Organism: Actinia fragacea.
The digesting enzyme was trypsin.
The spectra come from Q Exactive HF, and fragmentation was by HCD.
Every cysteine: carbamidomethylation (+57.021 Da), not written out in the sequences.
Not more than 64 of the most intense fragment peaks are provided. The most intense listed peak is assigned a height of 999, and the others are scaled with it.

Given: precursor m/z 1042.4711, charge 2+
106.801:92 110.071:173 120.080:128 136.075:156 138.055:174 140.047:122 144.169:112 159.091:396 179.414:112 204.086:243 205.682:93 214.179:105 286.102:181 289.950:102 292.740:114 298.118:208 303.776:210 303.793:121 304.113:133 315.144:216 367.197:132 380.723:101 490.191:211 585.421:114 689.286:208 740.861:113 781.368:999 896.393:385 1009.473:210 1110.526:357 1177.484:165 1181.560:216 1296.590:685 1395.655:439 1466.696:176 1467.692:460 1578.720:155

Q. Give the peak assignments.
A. 367.197 [y_3]; 781.368 [y_7]; 896.393 [y_8]; 1009.473 [y_9]; 1110.526 [y_10]; 1181.560 [y_11]; 1296.590 [y_12]; 1395.655 [y_13]; 1466.696 [y_14]; 304.113 [b_3]; 490.191 [b_4]; 689.286 [b_6]; 286.102 [b_3-H2O]; 315.144 [internal-WQ]; 136.075 [Y immonium]; 159.091 [W immonium]

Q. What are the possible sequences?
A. SSEWQAVDATIDPTSEGYK (confident)

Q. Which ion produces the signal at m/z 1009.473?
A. The peak at m/z 1009.473 belongs to y_9, i.e. the last 9 residues (IDPTSEGYK), charge 1+.

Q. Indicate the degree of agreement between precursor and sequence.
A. The mass error is -5.1 ppm, as the calculated m/z is 1042.4764.